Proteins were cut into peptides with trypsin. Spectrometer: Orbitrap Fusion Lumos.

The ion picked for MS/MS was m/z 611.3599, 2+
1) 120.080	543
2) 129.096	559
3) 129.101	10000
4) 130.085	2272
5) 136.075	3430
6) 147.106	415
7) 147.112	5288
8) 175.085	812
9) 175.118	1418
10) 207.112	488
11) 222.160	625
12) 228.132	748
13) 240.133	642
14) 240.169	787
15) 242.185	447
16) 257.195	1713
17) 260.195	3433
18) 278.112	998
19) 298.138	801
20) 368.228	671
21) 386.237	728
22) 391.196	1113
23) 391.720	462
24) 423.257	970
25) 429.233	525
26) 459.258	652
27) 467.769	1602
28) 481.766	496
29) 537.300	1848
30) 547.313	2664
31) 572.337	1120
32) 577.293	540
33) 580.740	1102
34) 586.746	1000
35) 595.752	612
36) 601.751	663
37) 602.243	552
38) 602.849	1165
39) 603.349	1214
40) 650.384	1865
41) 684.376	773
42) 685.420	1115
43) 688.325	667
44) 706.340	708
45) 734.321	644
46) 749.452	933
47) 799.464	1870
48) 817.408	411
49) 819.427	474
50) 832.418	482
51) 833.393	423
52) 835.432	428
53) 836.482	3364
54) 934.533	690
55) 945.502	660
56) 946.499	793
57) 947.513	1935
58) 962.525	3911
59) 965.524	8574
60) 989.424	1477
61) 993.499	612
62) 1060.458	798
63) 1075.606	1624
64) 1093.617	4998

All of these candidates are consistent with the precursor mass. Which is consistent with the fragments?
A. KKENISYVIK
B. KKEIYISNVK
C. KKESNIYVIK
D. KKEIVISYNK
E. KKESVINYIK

E. Matching the b and y ions to the spectrum gives 11 for A, 8 for B, 12 for C, 8 for D and 18 for E.

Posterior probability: 99%
Peak assignments: 129.10 y(1)-H2O, 130.09 y(1)-NH3, 136.08 imm(Y), 147.11 y(1), 228.13 internal IN, 240.17 b(2)-NH3, 242.19 y(2)-H2O, 257.20 b(2), 260.20 y(2), 278.11 internal NY, 368.23 b(3)-H2O, 386.24 b(3), 391.20 internal INY, 391.72 b(7)-NH3++, 423.26 y(3), 429.23 internal ESVI, 481.77 b(8)++, 537.30 y(4), 547.31 y(9)++, 572.34 b(5), 602.85 precursor-NH3++, 603.35 precursor-NH3++ iso1, 650.38 y(5), 685.42 b(6), 749.45 y(6), 799.46 b(7), 836.48 y(7), 934.53 a(8), 945.50 b(8)-NH3, 946.50 b(8)-NH3 iso1, 947.51 y(8)-H2O, 962.53 b(8), 965.52 y(8), 1075.61 b(9), 1093.62 y(9)